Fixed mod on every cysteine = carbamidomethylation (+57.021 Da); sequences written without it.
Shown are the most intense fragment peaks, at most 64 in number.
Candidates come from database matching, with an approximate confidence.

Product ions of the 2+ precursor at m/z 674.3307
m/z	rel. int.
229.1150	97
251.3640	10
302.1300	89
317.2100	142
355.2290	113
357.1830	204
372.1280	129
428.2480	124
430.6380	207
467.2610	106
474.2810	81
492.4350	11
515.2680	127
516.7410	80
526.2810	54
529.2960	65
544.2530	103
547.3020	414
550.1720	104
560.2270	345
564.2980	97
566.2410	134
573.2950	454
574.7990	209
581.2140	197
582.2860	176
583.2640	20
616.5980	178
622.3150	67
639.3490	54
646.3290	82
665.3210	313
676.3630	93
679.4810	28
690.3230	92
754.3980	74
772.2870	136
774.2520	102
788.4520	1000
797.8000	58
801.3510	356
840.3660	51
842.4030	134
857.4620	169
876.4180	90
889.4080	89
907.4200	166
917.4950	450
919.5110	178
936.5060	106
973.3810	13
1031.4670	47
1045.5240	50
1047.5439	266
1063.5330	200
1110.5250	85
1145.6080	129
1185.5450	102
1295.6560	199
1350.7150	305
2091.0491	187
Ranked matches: {"SDVEELQTELGK": 0.99}
Formula: C56H94N14O24
Calculated mass: 1346.6565 Da
Precursor error: -7.2 ppm
Intensity explained: 43%
Backbone bonds with an ion: 6 of 11
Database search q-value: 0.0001
Protein: ARM repeat-containing protein (PDIGIT_LOCUS13183, A0A9W4US80)
Location: 612-623
Organism: Periconia digitata
Order taken from the database: S1-D2, L6-Q7, T8-E9, L10-K12
Assigned peaks:
- 547.3020: y5
- 788.4520: y7
- 917.4950: y8
- 1145.6080: y10
- 573.2950: y10++
- 302.1300: b3
- 560.2270: b5
- 801.3510: b7
- 1031.4670: b9
- 428.2480: y4-H2O
- 529.2960: y5-H2O
- 515.2680: y9-NH3++
- 564.2980: y10-H2O++
- 622.3150: y11-NH3++
- 665.3210: parent-H2O++

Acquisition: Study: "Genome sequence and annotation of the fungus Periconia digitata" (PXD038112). Source organism: Periconia digitata. The sample: strain: Y3 (CNCM I-4278); material: mycelium. The proteins underwent trypsin digestion. Instrument = timsTOF Pro.